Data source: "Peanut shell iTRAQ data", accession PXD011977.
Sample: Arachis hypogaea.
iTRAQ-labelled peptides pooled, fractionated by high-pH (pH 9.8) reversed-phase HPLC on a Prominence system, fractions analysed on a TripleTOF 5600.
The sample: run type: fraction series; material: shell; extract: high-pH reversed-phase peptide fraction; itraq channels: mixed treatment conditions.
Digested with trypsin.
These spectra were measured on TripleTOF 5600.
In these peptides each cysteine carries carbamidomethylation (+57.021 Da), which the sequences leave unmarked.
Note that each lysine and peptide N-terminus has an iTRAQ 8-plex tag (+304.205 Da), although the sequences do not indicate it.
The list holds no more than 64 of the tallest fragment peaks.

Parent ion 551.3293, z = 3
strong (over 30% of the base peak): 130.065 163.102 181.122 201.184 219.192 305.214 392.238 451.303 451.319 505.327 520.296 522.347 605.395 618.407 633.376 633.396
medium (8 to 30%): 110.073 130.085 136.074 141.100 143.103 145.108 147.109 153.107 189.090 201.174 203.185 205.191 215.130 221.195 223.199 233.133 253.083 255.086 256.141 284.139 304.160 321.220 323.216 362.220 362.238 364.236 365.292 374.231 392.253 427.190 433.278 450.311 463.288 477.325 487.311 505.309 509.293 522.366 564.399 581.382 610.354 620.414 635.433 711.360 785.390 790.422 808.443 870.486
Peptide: SAGLPWTLAK
Assignment confidence: near certain, 99%
Next best: n/a
Molecular formula: C63[13C]14H126N18[15N]2O19 | Mass error: -15.6 ppm | Intensity explained: 29% | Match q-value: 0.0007 | Residues the ladder does not order: P5-T7
Peak assignments: {"whole tag": 305.214, "a1+": 364.236, "b1+": 392.238, "y1+": 451.319, "b2+": 463.288, "y2-NH3+": 505.327, "b3+": 520.296, "y2+": 522.347, "a4+": 605.395, "y3-NH3+": 618.407, "b4+": 633.396, "y3+": 635.433}